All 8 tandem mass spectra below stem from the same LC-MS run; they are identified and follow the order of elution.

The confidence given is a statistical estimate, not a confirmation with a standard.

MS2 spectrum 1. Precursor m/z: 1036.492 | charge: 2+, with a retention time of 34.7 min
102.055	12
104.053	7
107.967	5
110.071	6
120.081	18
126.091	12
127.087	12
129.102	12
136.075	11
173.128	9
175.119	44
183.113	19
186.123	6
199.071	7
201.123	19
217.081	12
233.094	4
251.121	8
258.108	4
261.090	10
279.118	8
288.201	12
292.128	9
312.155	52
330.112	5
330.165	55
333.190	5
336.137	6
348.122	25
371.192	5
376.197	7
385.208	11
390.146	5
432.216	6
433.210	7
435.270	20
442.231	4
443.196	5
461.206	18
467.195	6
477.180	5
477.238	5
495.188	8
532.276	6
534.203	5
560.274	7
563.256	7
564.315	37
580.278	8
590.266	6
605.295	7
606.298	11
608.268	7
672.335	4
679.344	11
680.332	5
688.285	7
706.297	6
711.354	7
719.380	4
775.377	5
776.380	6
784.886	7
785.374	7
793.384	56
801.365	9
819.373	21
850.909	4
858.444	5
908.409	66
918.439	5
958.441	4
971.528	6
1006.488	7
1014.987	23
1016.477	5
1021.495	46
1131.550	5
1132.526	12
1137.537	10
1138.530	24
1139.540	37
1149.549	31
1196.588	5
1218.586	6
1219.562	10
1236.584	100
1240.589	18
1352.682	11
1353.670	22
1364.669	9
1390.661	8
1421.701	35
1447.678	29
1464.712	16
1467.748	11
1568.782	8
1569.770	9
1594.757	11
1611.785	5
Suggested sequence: LSEMFGK(carb)SQIDNDEFLR
P(correct): 90%
Next best: none
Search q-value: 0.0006 | Source protein: Penicillin acylase (SCO3184, Q8CJX4) | Measured neutral mass: 2070.969 Da
Peak labels:
| m/z | ion |
|---|---|
| 102.055 | Imm-E |
| 104.053 | Imm-M |
| 120.081 | Imm-F |
| 173.128 | a2 |
| 175.119 | y1 |
| 183.113 | b2-H2O |
| 199.071 | SE-H2O internal |
| 201.123 | b2 |
| 217.081 | SE internal |
| 233.094 | EM-CO internal |
| 251.121 | MF-CO internal |
| 261.090 | EM internal |
| 279.118 | MF internal |
| 288.201 | y2 |
| 312.155 | b3-H2O |
| 330.112 | SEM-H2O internal |
| 330.165 | b3 |
| 336.137 | MFG internal |
| 348.122 | SEM internal |
| 376.197 | FGK(carb) internal |
| 433.210 | a4 |
| 435.270 | y3 |
| 443.196 | b4-H2O |
| 461.206 | b4 |
| 495.188 | SEMF internal |
| 564.315 | y4 |
| 580.278 | a5 |
| 590.266 | b5-H2O |
| 608.268 | b5 |
| 679.344 | y5 |
| 775.377 | y6-H2O |
| 793.384 | y6 |
| 908.409 | y7 |
| 1021.495 | y8 |
| 1131.550 | y9-H2O |
| 1132.526 | y9-NH3 |
| 1149.549 | y9 |
| 1218.586 | y10-H2O |
| 1219.562 | y10-NH3 |
| 1236.584 | y10 |
| 1390.661 | y11-NH3 |
| 1447.678 | y12-NH3 |
| 1464.712 | y12 |
| 1594.757 | y13-NH3 |
| 1611.785 | y13 |

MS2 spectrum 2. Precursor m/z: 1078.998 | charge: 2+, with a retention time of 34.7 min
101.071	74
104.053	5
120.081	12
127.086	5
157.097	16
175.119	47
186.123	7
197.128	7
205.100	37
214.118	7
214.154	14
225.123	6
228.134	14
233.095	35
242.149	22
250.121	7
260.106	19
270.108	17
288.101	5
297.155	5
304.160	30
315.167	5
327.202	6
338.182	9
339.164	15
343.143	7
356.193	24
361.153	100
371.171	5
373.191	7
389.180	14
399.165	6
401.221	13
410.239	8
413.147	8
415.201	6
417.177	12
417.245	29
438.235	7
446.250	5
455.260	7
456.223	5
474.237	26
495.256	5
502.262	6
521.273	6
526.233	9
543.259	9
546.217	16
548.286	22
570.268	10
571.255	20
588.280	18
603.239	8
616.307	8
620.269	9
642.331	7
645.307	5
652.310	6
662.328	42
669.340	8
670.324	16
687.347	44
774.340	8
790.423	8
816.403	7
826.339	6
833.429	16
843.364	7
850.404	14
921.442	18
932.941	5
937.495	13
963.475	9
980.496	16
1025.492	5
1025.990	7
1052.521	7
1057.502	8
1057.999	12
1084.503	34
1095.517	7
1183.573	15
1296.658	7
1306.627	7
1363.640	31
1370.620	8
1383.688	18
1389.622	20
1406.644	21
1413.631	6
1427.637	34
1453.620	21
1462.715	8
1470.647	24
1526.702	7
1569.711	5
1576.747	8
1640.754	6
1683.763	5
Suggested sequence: TMQLNVGGNM(ox)DFK(carb)NMLER
P(correct): 90%
Next best: none
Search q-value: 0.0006 | Source protein: Myo-inositol-1-phosphate synthase GAPDH-like domain-containing protein (SCO3899, Q9X8T5) | Measured neutral mass: 2155.981 Da
Peak labels:
| m/z | ion |
|---|---|
| 101.071 | Imm-Q |
| 104.053 | Imm-M |
| 120.081 | Imm-F |
| 157.097 | VG internal |
| 175.119 | y1 |
| 186.123 | NV-CO internal |
| 205.100 | a2 |
| 214.118 | NV internal |
| 214.154 | QL-CO internal |
| 228.134 | LN internal |
| 233.095 | b2 |
| 242.149 | QL internal |
| 260.106 | MQ internal |
| 304.160 | y2 |
| 327.202 | LNV internal |
| 343.143 | b3-H2O |
| 356.193 | QLN internal |
| 361.153 | b3 |
| 373.191 | MQL internal |
| 417.245 | y3 |
| 455.260 | QLNV internal |
| 456.223 | b4-H2O |
| 474.237 | b4 |
| 548.286 | y4 |
| 570.268 | b5-H2O |
| 571.255 | b5-NH3 |
| 588.280 | b5 |
| 645.307 | y5-NH3 |
| 662.328 | y5 |
| 669.340 | b6-H2O |
| 670.324 | b6-NH3 |
| 687.347 | b6 |
| 816.403 | y6-NH3 |
| 833.429 | y6 |
| 963.475 | y7-NH3 |
| 980.496 | y7 |
| 1095.517 | y8 |
| 1406.644 | y12-CH4SO |
| 1413.631 | y11 |
| 1453.620 | y12-NH3 |
| 1470.647 | y12 |
| 1569.711 | y13 |
| 1683.763 | y14 |

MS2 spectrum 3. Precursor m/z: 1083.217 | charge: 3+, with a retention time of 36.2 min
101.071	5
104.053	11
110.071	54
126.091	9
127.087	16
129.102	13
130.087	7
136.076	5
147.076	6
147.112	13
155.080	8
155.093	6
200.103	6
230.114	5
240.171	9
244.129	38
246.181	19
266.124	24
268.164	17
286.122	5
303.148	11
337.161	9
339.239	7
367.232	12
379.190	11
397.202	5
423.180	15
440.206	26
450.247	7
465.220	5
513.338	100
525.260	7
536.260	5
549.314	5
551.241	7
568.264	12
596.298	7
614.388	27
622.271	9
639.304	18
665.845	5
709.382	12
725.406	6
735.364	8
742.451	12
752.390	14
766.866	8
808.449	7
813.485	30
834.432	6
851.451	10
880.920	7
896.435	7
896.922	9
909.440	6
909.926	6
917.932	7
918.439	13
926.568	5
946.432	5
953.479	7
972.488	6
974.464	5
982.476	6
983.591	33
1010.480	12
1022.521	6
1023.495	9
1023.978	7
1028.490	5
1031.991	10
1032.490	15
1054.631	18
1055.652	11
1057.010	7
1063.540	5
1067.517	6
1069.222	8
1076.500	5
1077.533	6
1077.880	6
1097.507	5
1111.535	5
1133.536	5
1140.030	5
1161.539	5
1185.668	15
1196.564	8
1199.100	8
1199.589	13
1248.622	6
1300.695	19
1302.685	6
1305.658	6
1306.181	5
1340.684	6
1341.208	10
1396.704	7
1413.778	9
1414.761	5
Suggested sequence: MK(carb)HQAIVGNIGHFDNEIDMAGLAQTPGIVK
P(correct): 85%
Next best: none
Source protein: Adenosylhomocysteinase (ahcY, Q9KZM1) | Measured neutral mass: 3246.629 Da
Peak labels:
| m/z | ion |
|---|---|
| 101.071 | Imm-Q |
| 104.053 | Imm-M |
| 110.071 | Imm-H |
| 127.087 | PG-CO internal |
| 129.102 | y1-H2O |
| 130.087 | y1-NH3 |
| 147.112 | y1 |
| 155.080 | PG internal |
| 200.103 | QA internal |
| 230.114 | QT internal |
| 246.181 | y2 |
| 266.124 | HQ internal |
| 268.164 | PGI internal |
| 286.122 | b2-NH3 |
| 303.148 | b2 |
| 337.161 | HQA internal |
| 367.232 | PGIV internal |
| 423.180 | b3-NH3 |
| 440.206 | b3 |
| 450.247 | HQAI internal |
| 513.338 | y5 |
| 551.241 | b4-NH3 |
| 568.264 | b4 |
| 614.388 | y6 |
| 622.271 | b5-NH3 |
| 639.304 | b5 |
| 725.406 | y7-NH3 |
| 735.364 | b6-NH3 |
| 742.451 | y7 |
| 752.390 | b6 |
| 813.485 | y8 |
| 834.432 | b7-NH3 |
| 851.451 | b7 |
| 917.932 | b16²⁺ |
| 918.439 | b16²⁺ iso1 |
| 926.568 | y9 |
| 974.464 | b17²⁺ |
| 983.591 | y10 |
| 1022.521 | b9 |
| 1023.495 | b18-NH3²⁺ |
| 1031.991 | b18²⁺ |
| 1032.490 | b18²⁺ iso1 |
| 1054.631 | y11 |
| 1057.010 | y20²⁺ |
| 1077.533 | precursor-NH3³⁺ |
| 1097.507 | b19²⁺ |
| 1161.539 | b21²⁺ |
| 1185.668 | y12 |
| 1199.100 | y23²⁺ |
| 1248.622 | y24²⁺ |
| 1300.695 | y13 |
| 1340.684 | y26²⁺ |
| 1413.778 | y14 |

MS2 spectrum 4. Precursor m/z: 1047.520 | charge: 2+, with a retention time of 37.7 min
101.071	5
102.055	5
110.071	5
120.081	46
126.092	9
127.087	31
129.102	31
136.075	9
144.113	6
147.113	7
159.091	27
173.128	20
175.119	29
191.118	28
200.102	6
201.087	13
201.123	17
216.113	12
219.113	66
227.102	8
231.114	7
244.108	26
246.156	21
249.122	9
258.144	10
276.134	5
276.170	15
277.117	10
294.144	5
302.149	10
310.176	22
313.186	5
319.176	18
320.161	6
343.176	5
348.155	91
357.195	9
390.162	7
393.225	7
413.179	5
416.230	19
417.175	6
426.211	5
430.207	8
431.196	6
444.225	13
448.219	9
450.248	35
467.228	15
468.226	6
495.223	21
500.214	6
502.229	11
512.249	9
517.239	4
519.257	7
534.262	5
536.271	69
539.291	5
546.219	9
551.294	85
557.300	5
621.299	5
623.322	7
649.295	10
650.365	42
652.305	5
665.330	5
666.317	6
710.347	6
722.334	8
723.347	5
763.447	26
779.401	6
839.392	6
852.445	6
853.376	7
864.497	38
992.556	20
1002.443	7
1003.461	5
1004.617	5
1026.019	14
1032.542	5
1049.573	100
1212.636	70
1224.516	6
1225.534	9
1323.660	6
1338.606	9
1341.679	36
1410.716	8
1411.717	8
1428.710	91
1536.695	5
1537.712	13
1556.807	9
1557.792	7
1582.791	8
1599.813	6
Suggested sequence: FAEFK(ac)SEYGQTLVTGFAR at M+1
P(correct): 99%
Next best: none
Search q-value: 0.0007 | Source protein: Acetyl/propionyl CoA carboxylase, beta subunit (accD1, Q9L077) | Measured neutral mass: 2093.025 Da (M+1 peak)
Peak labels:
| m/z | ion |
|---|---|
| 101.071 | Imm-Q |
| 102.055 | Imm-E |
| 120.081 | Imm-F |
| 126.092 | Imm-K(ac)-NH3 |
| 136.075 | Imm-Y |
| 173.128 | VT-CO internal |
| 175.119 | y1 |
| 191.118 | a2 |
| 201.087 | AE internal |
| 201.123 | VT internal |
| 219.113 | b2 |
| 246.156 | y2 |
| 249.122 | EF-CO internal |
| 258.144 | K(ac)S internal |
| 276.134 | GFA internal |
| 277.117 | EF internal |
| 320.161 | a3 |
| 348.155 | b3 |
| 393.225 | y3 |
| 450.248 | y4 |
| 467.228 | a4 |
| 495.223 | b4 |
| 534.262 | y5-NH3 |
| 551.294 | y5 |
| 650.365 | y6 |
| 665.330 | b5 |
| 763.447 | y7 |
| 864.497 | y8 |
| 992.556 | y9 |
| 1032.542 | y10-NH3 |
| 1049.573 | y10 |
| 1212.636 | y11 |
| 1323.660 | y12-H2O |
| 1341.679 | y12 |
| 1428.710 | y13 |

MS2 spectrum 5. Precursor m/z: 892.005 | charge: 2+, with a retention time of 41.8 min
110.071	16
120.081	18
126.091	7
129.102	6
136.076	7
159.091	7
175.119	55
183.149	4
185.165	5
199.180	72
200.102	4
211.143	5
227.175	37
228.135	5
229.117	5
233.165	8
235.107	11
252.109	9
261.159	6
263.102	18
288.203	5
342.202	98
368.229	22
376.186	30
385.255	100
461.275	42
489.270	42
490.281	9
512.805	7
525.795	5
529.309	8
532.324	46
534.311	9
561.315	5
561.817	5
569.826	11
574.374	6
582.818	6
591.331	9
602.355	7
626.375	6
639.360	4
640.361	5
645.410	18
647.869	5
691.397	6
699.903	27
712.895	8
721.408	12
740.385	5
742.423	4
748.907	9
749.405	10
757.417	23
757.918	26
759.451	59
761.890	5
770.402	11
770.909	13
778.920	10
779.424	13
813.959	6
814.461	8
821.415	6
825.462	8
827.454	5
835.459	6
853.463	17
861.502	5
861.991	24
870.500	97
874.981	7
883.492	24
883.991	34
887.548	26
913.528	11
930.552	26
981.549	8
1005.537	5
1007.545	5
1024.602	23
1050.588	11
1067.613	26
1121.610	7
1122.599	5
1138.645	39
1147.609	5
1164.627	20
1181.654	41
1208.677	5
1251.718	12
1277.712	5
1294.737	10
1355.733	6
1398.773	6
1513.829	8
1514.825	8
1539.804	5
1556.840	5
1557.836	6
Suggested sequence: LIDFINHK(carb)NLFPLR
P(correct): 90%
Next best: none
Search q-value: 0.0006 | Source protein: L-lysine N6-monooxygenase MbtG (SCO0498, Q9RK08) | Measured neutral mass: 1781.995 Da
Peak labels:
| m/z | ion |
|---|---|
| 110.071 | Imm-H |
| 120.081 | Imm-F |
| 175.119 | y1 |
| 183.149 | PL-CO internal |
| 199.180 | a2 |
| 211.143 | PL internal |
| 227.175 | b2 |
| 228.135 | IN internal |
| 229.117 | ID internal |
| 233.165 | FI-CO internal |
| 235.107 | DF-CO internal |
| 252.109 | NH internal |
| 261.159 | FI internal |
| 263.102 | DF internal |
| 288.203 | y2 |
| 342.202 | b3 |
| 368.229 | y3-NH3 |
| 376.186 | IDF internal |
| 385.255 | y3 |
| 461.275 | a4 |
| 489.270 | b4 |
| 525.795 | y8-NH3²⁺ |
| 532.324 | y4 |
| 534.311 | y8²⁺ |
| 582.818 | y9-NH3²⁺ |
| 591.331 | y9²⁺ |
| 602.355 | b5 |
| 639.360 | y10-NH3²⁺ |
| 645.410 | y5 |
| 647.869 | y10²⁺ |
| 712.895 | y11-NH3²⁺ |
| 721.408 | y11²⁺ |
| 742.423 | y6-NH3 |
| 759.451 | y6 |
| 770.402 | y12-NH3²⁺ |
| 770.909 | y12-NH3²⁺ iso1 |
| 778.920 | y12²⁺ |
| 779.424 | y12²⁺ iso1 |
| 825.462 | a7 |
| 835.459 | y13²⁺ |
| 853.463 | b7 |
| 883.492 | precursor-NH3²⁺ |
| 883.991 | precursor-NH3²⁺ iso1 |
| 913.528 | y7-NH3 |
| 930.552 | y7 |
| 1050.588 | y8-NH3 |
| 1067.613 | y8 |
| 1164.627 | y9-NH3 |
| 1181.654 | y9 |
| 1277.712 | y10-NH3 |
| 1294.737 | y10 |
| 1539.804 | y12-NH3 |
| 1556.840 | y12 |
| 1557.836 | y12 iso1 |

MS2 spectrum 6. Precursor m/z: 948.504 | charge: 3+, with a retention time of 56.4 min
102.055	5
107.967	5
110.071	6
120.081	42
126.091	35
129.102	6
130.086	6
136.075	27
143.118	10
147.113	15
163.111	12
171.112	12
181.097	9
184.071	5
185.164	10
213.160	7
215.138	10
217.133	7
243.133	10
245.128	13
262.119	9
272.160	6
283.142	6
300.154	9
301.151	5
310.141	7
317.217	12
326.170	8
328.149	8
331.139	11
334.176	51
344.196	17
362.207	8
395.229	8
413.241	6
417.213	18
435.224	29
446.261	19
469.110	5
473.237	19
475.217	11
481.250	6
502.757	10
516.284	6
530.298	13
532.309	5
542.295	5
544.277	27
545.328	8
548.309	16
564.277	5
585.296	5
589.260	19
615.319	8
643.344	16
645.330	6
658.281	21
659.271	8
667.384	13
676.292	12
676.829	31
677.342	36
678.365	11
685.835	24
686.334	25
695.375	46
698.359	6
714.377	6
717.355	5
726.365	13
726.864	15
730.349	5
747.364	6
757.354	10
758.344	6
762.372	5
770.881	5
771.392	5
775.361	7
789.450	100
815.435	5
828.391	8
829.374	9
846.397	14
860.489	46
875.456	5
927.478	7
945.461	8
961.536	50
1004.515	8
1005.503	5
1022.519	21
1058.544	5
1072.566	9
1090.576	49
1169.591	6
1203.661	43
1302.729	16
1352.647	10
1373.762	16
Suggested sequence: YK(ac)TLFPTEFNSVAVIETAPFVEAVK at M+1
P(correct): 99%
Next best: none
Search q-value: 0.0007 | Source protein: Beta sliding clamp (dnaN, P27903) | Measured neutral mass: 2842.490 Da (M+1 peak)
Peak labels:
| m/z | ion |
|---|---|
| 102.055 | Imm-E |
| 120.081 | Imm-F |
| 126.091 | Imm-K(ac)-NH3 |
| 129.102 | y1-H2O |
| 130.086 | y1-NH3 |
| 136.075 | Imm-Y |
| 143.118 | Imm-K(ac) |
| 147.113 | y1 |
| 171.112 | VA internal |
| 185.164 | VI-CO internal |
| 213.160 | VI internal |
| 215.138 | TL internal |
| 217.133 | FP-CO internal |
| 243.133 | IE internal |
| 245.128 | FP internal |
| 262.119 | FN internal |
| 272.160 | K(ac)T internal |
| 283.142 | NSV-H2O internal |
| 300.154 | VEA internal |
| 301.151 | NSV internal |
| 310.141 | PTE-H2O internal |
| 317.217 | y3 |
| 328.149 | PTE internal |
| 334.176 | b2 |
| 344.196 | PFV internal |
| 362.207 | TLF internal |
| 395.229 | y7²⁺ |
| 413.241 | AVIE internal |
| 417.213 | b3-H2O |
| 435.224 | b3 |
| 446.261 | y4 |
| 473.237 | PFVE internal |
| 475.217 | FPTE internal |
| 502.757 | b8-H2O²⁺ |
| 530.298 | b4-H2O |
| 532.309 | K(ac)TLF internal |
| 544.277 | PFVEA internal |
| 545.328 | y5 |
| 548.309 | b4 |
| 585.296 | b9²⁺ |
| 589.260 | PTEFN internal |
| 643.344 | PFVEAV internal |
| 667.384 | a5 |
| 676.292 | PTEFNS internal |
| 676.829 | b11-H2O²⁺ |
| 685.835 | b11²⁺ |
| 686.334 | b11²⁺ iso1 |
| 695.375 | b5 |
| 726.365 | b12-H2O²⁺ |
| 726.864 | b12-H2O²⁺ iso1 |
| 762.372 | b13-NH3²⁺ |
| 770.881 | b13²⁺ |
| 789.450 | y7 |
| 860.489 | y8 |
| 961.536 | y9 |
| 1004.515 | b8-H2O |
| 1022.519 | b8 |
| 1072.566 | y10-H2O |
| 1090.576 | y10 |
| 1169.591 | b9 |
| 1203.661 | y11 |
| 1302.729 | y12 |
| 1352.647 | b11-H2O |
| 1373.762 | y13 |

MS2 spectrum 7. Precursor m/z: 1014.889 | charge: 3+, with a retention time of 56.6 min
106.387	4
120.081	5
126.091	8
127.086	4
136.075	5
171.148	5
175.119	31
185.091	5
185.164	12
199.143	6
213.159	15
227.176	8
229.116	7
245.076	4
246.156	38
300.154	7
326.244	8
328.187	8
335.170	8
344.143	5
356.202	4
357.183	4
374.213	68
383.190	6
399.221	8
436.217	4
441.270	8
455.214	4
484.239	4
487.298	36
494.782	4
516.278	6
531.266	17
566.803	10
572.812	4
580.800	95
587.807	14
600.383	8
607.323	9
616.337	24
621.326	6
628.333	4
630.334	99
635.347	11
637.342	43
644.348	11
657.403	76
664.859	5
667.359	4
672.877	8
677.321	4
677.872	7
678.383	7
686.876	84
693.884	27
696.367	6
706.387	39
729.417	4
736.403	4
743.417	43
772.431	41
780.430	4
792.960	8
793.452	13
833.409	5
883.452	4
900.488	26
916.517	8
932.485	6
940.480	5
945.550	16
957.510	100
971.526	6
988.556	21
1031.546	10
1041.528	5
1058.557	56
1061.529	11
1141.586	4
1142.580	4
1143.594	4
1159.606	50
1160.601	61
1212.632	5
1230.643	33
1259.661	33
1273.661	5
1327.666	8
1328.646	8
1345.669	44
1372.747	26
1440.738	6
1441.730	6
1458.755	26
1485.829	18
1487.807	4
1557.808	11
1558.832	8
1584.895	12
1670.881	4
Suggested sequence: VVEK(ac)HAPLDEVLLVLDATTGQN(deam)GLIQAR
P(correct): 90%
Next best: none
Source protein: Signal recognition particle receptor FtsY (ftsY, Q9ZBP9) | Measured neutral mass: 3041.645 Da
Peak labels:
| m/z | ion |
|---|---|
| 126.091 | Imm-K(ac)-NH3 |
| 171.148 | a2 |
| 175.119 | y1 |
| 185.164 | VL-CO internal |
| 199.143 | b2 |
| 213.159 | VL internal |
| 227.176 | LL internal |
| 229.116 | VE internal |
| 245.076 | DE internal |
| 246.156 | y2 |
| 300.154 | EK(ac) internal |
| 326.244 | VLL internal |
| 328.187 | b3 |
| 344.143 | DEV internal |
| 356.202 | y3-H2O |
| 357.183 | y3-NH3 |
| 374.213 | y3 |
| 399.221 | VEK(ac) internal |
| 441.270 | LVLD internal |
| 455.214 | PLDE internal |
| 487.298 | y4 |
| 516.278 | b9²⁺ |
| 580.800 | b10²⁺ |
| 600.383 | y5 |
| 621.326 | b11-H2O²⁺ |
| 630.334 | b11²⁺ |
| 635.347 | b5 |
| 657.403 | y6 |
| 677.872 | b12-H2O²⁺ |
| 686.876 | b12²⁺ |
| 706.387 | b6 |
| 743.417 | b13²⁺ |
| 772.431 | y7 |
| 792.960 | b14²⁺ |
| 900.488 | y8 |
| 916.517 | b8 |
| 940.480 | y9-NH3 |
| 957.510 | y9 |
| 1031.546 | b9 |
| 1041.528 | y10-NH3 |
| 1058.557 | y10 |
| 1141.586 | y11-H2O |
| 1142.580 | b10-H2O |
| 1159.606 | y11 |
| 1160.601 | b10 |
| 1212.632 | y12-H2O |
| 1230.643 | y12 |
| 1259.661 | b11 |
| 1327.666 | y13-H2O |
| 1328.646 | y13-NH3 |
| 1345.669 | y13 |
| 1372.747 | b12 |
| 1440.738 | y14-H2O |
| 1441.730 | y14-NH3 |
| 1458.755 | y14 |
| 1485.829 | b13 |
| 1557.808 | y15 |
| 1584.895 | b14 |

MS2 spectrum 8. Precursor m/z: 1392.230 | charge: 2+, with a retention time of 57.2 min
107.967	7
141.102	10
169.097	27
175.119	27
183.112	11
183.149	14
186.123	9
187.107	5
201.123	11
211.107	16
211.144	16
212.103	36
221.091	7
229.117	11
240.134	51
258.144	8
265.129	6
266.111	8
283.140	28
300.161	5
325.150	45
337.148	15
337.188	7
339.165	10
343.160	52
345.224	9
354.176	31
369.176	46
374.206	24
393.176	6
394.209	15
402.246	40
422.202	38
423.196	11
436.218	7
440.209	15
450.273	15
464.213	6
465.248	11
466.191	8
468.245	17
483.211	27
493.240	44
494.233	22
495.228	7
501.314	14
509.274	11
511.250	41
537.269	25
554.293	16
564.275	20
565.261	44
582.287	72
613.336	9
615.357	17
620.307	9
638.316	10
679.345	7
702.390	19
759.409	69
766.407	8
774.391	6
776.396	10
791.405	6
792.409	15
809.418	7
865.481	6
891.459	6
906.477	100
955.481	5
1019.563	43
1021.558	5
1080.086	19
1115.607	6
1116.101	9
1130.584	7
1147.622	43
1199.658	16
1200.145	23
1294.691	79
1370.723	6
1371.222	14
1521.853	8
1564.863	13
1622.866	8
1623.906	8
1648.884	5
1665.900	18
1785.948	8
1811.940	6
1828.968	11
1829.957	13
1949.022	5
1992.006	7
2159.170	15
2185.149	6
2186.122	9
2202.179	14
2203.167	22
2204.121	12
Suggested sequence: EVNPAAPIYYTK(carb)VFQIFGSNVGGIR
P(correct): 90%
Next best: none
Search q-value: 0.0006 | Source protein: BldKB, putative ABC transport system lipoprotein (bldKB, Q93IU2) | Measured neutral mass: 2782.445 Da
Peak labels:
| m/z | ion |
|---|---|
| 141.102 | PA-CO internal |
| 169.097 | PA internal |
| 175.119 | y1 |
| 183.149 | PI-CO internal |
| 201.123 | a2 |
| 211.107 | b2-H2O |
| 211.144 | PI internal |
| 212.103 | NP internal |
| 229.117 | b2 |
| 240.134 | PAA internal |
| 283.140 | NPA internal |
| 325.150 | b3-H2O |
| 337.188 | PAAP internal |
| 343.160 | b3 |
| 345.224 | y3 |
| 354.176 | NPAA internal |
| 374.206 | PIY internal |
| 402.246 | y4 |
| 422.202 | b4-H2O |
| 436.218 | YTK(carb) internal |
| 440.209 | b4 |
| 450.273 | PAAPI internal |
| 493.240 | b5-H2O |
| 501.314 | y5 |
| 511.250 | b5 |
| 537.269 | PIYY internal |
| 554.293 | a6 |
| 564.275 | b6-H2O |
| 565.261 | b6-NH3 |
| 582.287 | b6 |
| 613.336 | PAAPIY internal |
| 615.357 | y6 |
| 638.316 | PIYYT internal |
| 679.345 | b7 |
| 702.390 | y7 |
| 759.409 | y8 |
| 809.418 | PIYYTK(carb) internal |
| 906.477 | y9 |
| 955.481 | b9 |
| 1019.563 | y10 |
| 1130.584 | y11-NH3 |
| 1147.622 | y11 |
| 1294.691 | y12 |
| 1564.863 | y14 |
| 1648.884 | y15-NH3 |
| 1665.900 | y15 |
| 1811.940 | y16-NH3 |
| 1828.968 | y16 |
| 1829.957 | y16 iso1 |
| 2185.149 | y19-NH3 |
| 2202.179 | y19 |
| 2203.167 | y19 iso1 |

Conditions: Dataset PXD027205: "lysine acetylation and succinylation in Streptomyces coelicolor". The biological material was derived from Streptomyces coelicolor. Recorded for this sample: strain: M145; material: mycelium cells; medium: TSB with 50 mM glucose; time: log phase, 2 days. enzyme=trypsin. Acquisition details: instrument Q Exactive HF-X, fragmentation HCD.